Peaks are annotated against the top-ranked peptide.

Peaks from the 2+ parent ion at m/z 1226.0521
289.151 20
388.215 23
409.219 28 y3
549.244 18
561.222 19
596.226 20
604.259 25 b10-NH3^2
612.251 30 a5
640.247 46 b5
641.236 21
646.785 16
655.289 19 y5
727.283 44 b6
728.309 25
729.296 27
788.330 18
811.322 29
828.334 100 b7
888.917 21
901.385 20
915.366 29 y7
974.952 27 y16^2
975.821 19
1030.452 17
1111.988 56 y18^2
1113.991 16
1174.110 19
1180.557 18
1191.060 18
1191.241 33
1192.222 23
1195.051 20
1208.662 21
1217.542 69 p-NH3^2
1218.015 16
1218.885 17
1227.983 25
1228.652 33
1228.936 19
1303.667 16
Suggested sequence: LDNC(+57.02)HSTPLWLAQEMMDYAR - probable
Formula: C105H159N29O33S3
Monoisotopic mass: 2450.0817 Da
Bonds covered: 8 of 19
Order not fixed by the main ion series: L1-D2, N3-C4, P8-Q13, E14-M15, M16-D17, Y18-R20

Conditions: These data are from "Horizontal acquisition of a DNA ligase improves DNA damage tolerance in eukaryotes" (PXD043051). Species: Adineta vaga. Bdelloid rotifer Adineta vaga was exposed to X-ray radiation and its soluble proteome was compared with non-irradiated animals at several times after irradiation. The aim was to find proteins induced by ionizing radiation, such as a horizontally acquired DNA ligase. Conditions of this sample: material: whole animal soluble protein extract. Cleavage enzyme: trypsin. Mass spectrometer: timsTOF Pro.